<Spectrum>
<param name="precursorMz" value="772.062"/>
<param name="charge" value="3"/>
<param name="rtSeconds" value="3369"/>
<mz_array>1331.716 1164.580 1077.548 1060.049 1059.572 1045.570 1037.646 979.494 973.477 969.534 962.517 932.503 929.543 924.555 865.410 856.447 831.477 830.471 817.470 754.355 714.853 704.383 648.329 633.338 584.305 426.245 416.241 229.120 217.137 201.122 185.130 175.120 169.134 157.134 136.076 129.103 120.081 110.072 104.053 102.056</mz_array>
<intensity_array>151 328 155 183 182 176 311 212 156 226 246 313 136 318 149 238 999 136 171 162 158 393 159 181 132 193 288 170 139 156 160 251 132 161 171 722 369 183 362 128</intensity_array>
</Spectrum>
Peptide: KAHGDVVMASVEAMMDGINLLI
Assignment confidence: 60%
Assigned peaks: 102.056 Imm-E; 104.053 Imm-M; 110.072 Imm-H; 648.329 b13 2+; 1077.548 b11-H2O

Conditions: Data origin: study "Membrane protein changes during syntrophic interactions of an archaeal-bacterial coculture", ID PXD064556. Organisms in this study: Nitratidesulfovibrio vulgaris str. Hildenborough and Methanococcus maripaludis S2. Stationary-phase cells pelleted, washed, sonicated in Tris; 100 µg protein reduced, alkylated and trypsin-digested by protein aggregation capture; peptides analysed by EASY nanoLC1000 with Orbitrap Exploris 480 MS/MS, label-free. Sample conditions: material: whole cells; medium: CCMA medium, anaerobic, 37 °C; time: stationary phase. The digesting enzyme was trypsin. Acquisition details: instrument Orbitrap Exploris 480, fragmentation HCD.